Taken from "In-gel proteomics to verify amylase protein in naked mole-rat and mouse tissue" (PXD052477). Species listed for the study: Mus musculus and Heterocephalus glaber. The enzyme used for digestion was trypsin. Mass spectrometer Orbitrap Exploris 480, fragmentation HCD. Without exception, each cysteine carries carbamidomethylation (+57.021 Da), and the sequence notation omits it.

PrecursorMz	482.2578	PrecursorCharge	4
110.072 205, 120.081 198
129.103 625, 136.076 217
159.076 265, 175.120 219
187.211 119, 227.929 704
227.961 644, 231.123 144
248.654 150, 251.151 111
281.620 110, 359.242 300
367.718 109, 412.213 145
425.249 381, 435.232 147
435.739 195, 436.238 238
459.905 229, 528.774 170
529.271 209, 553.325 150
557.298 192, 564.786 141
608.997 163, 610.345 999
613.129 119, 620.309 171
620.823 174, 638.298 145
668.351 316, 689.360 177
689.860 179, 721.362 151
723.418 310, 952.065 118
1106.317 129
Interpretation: TGVYKHLAGEM(ox)LGGHAIR
Conf.: firm, 99%
Monoisotopic mass: 1924.9942 Da; Share of listed intensity explained: 50%; Bonds covered: 12 of 17; Taxon: Heterocephalus glaber; Neutral mass: 1925.002 Da; Residues whose order the peaks leave open: V3-K5, L7-A8, G9-E10, A16-I17
Fragment annotation: immonium H (110.07), immonium Y (136.08), b2 (159.08), y1 (175.12), y4^2+ (248.65), int(HL) (251.15), y3 (359.24), b8^2+ (435.74), y13^3+ (459.91), b10^2+ (528.77), b10^2+ 13C (529.27), y5 (553.33), y17^3+ (609.00), y6 (610.35), y12^2+ (620.82), b6-H2O (668.35), y13^2+ (689.36), y13^2+ 13C (689.86), y7 (723.42)